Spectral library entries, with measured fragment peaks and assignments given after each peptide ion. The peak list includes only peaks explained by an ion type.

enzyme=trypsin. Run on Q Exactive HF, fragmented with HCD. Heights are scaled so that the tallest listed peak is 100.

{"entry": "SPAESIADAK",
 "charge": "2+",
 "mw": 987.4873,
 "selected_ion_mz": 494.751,
 "m_z": [129.102,130.086,147.113,157.097,185.092,201.123,218.150,238.120,256.129,298.141,312.155,330.165,333.177,385.172,404.213,451.235,517.300,604.329,715.368,733.371,804.407],
 "I": [53,21,26,100,55,14,79,21,34,11,10,28,24,21,18,53,12,60,18,56,99],
 "assignment": ["y1-18","y1-17","y1","a2","b2","y2-17","y2","b3-18","b3","int. PAE","int. ESI-18","int. ESI","y3","b4","y4","y9(2+)","y5","y6","y7-18","y7","y8"]}
Probability correct: 99%

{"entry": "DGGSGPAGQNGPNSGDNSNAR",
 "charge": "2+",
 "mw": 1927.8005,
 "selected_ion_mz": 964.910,
 "m_z": [155.082,175.119,226.120,246.157,354.179,356.120,360.200,374.134,447.232,453.174,524.205,542.221,561.274,581.234,599.237,676.305,709.287,727.303,733.318,769.833,778.347,798.346,806.861,820.356,823.330,841.342,870.368,880.350,934.386,1014.424,1031.454,1088.472,1185.484,1202.515,1313.537,1330.580,1370.561,1387.593,1458.636],
 "I": [9,27,7,19,16,13,11,8,19,11,22,18,39,17,10,13,13,9,35,23,42,14,17,38,8,11,8,8,8,8,52,100,23,72,15,13,20,52,10],
 "assignment": ["int. GP","y1","int. GPA","y2","int. PAGQ","b5-18","y3","b5","y4","b6-18","b7-18","b7","y5","b8-18","b8","y6","b9-18","b9","y7","y16-17(2+)","y16(2+)","y17-17(2+)","y17(2+)","y8","b10-18","b10","y19-17(2+)","b11-18","y9","y10-17","y10","y11","y12-17","y12","y13-17","y13","y14-17","y14","y15"]}
Probability correct: 99%

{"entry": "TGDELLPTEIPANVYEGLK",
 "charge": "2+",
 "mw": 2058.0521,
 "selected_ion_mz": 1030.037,
 "m_z": [129.102,215.140,243.133,245.077,274.103,302.096,328.152,358.163,382.205,385.135,403.146,415.183,441.236,488.235,498.218,516.229,601.319,611.303,629.314,674.318,822.438,938.438,973.495,990.526,1103.608,1333.665,1412.734,1430.753,1543.831],
 "I": [8,7,10,6,17,5,7,9,4,9,18,6,8,15,22,29,9,15,15,5,9,6,3,53,9,5,5,100,7],
 "assignment": ["y1-18","int. EL-28","int. EL","int. DE","b3","int. GDE","int. PTE","int. DEL","int. PANV","b4-18","b4","int. GDEL","int. LPTE","a5","b5-18","b5","a6","b6-18","b6","int. PANVYE","y7","b9-18","y9-17","y9","y10","b13-18","y13-18","y13","y14"]}
Probability correct: 99%